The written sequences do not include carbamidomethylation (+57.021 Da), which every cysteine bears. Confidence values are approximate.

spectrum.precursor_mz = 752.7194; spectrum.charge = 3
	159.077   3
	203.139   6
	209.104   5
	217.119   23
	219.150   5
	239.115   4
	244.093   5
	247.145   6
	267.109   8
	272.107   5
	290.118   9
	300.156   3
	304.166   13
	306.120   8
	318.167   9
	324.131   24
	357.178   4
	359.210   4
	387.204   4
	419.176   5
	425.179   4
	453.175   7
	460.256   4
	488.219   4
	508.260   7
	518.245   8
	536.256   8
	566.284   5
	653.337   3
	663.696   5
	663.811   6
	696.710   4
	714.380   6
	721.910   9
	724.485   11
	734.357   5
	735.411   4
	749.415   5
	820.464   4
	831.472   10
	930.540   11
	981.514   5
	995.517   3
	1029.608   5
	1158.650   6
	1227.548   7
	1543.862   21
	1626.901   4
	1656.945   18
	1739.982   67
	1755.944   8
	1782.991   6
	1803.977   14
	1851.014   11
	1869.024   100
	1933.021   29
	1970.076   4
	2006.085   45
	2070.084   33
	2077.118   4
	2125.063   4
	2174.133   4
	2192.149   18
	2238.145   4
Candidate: DAHEM[+15.9949]ITQREVVSQRASVAL
ID confidence: 99%
Mods: oxidation on M5
Elemental formula: C93H158N30O33S
Theoretical neutral mass: 2255.1328 Da
Mass error: +1.6 ppm
Share of listed intensity explained: 64%
Protein: Mitochondrial prohibitin complex protein 1 (phb-1, Q9BKU4)
Residues: 138-157
Organism: Caenorhabditis elegans
Measured neutral mass: 2255.136 Da
Labelled peaks: a2 = 159.077; y2 = 203.139; b3-H2O = 306.120; b3 = 324.131; a4 = 425.179; b4 = 453.175; b11^2 = 663.811; y19^3 = 714.380; y13^2 = 721.910; y15-NH3^2 = 820.464; y8 = 831.472; y9 = 930.540; y10 = 1029.608; y11 = 1158.650; b10 = 1227.548; y14 = 1543.862; y15 = 1656.945; y16-CH4SO = 1739.982; y16 = 1803.977; y17-CH4SO = 1869.024; y17 = 1933.021; y18-CH4SO = 2006.085; y18 = 2070.084; y19-CH4SO = 2077.118; b19 = 2125.063

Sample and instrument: Source species: Caenorhabditis elegans. Sample details: strain: syp-4::ha(ie29); gfp::cosa-1(meIs8); genotype: HA-tagged SYP-4, GFP-tagged COSA-1; material: meiotic nuclei from germline; time: young adult (48 hours after L1); medium: peptone-enriched nematode growth medium with E. coli OP50; treatment: bait: anti-HA antibody (SYP-4::HA); extract: anti-HA immunoprecipitation, in-gel digestion. Protease for the digest: chymotrypsin.